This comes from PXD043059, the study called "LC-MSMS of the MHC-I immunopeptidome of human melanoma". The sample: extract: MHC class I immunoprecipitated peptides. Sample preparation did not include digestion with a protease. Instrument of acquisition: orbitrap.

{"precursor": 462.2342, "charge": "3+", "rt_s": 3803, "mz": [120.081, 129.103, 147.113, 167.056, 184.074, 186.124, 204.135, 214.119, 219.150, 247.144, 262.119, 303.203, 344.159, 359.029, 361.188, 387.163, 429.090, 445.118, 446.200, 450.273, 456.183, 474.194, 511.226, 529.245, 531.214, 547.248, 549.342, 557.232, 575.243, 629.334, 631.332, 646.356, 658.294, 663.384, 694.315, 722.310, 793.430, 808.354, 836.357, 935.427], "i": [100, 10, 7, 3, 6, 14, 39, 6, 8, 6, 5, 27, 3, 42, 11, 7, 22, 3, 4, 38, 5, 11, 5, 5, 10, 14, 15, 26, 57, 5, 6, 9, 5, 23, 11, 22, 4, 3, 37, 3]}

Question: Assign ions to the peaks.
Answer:
  147.113 y1 +K
  204.135 y2 +G
  303.203 y3 +V
  450.273 y4 +F
  549.342 y5 +V
  663.384 y6 +N
  387.163 b3 +DRD
  474.194 b4 +S
  575.243 b5 +T
  722.310 b6 +F
  836.357 b7 +N
  935.427 b8 +V
  129.103 y1-18
  186.124 y2-18
  646.356 y6-17
  793.430 y7-17
  456.183 b4-18
  557.232 b5-18
  446.200 a4
  547.248 a5
  694.315 a6
  214.119 int NV
  219.150 int VF-28
  247.144 int VF
  262.119 int FN
  361.188 int FNV
  120.081 immonium F

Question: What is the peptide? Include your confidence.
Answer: DRDSTFNVFVGK (0.99)

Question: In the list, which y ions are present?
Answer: y1, y2, y3, y4, y5 and y6.

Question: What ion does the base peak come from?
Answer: What appears at m/z 120.081 is immonium F, namely the immonium ion of phenylalanine.